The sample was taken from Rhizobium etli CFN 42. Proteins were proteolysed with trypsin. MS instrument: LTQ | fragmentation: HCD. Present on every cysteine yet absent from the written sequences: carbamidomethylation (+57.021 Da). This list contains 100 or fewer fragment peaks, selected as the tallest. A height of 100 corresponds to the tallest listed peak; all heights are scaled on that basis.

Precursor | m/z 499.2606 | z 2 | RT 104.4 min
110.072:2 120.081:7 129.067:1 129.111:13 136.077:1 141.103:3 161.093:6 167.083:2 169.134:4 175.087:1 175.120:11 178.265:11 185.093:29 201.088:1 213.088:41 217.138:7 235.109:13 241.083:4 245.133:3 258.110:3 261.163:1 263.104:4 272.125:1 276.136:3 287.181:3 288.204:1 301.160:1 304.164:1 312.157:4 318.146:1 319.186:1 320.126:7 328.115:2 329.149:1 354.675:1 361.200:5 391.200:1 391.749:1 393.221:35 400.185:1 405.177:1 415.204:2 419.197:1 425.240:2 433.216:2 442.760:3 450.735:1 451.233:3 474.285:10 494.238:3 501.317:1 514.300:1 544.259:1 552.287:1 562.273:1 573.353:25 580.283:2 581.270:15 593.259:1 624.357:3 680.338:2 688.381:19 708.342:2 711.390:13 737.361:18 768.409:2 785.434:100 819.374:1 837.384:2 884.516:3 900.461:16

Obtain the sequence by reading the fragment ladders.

A neutral mass of 996.507 Da follows from the precursor at m/z 499.2606 with charge 2+.

y ladder, starting at 19.018 for water plus a proton, read from the C-terminus:
y1 175.120: +156.102 = R
y2 361.200: +186.080 = W
y3 474.285: +113.085 = L/I
y4 573.353: +99.068 = V
y5 688.381: +115.028 = D
y6 785.434: +97.053 = P
y7 900.461: +115.027 = D
What remains between the final y ion and the whole peptide (MH+)? 97.05 = P

The matched peptide reads PDPDVLWR and has a calculated mass of 996.503 Da. The steps do not tell L from I, so the letters chosen there are not shown by the ladders.

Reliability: 0.99
Labelled peaks:
785.434 y6
213.088 b2
393.221 y6²⁺
185.093 a2
573.353 y4
688.381 y5
900.461 y7
175.120 y1
474.285 y3
361.200 y2
312.157 PDV internal
287.181 y4²⁺
768.409 y6-NH3
328.115 DPD internal
425.240 PDVL internal
450.735 y7²⁺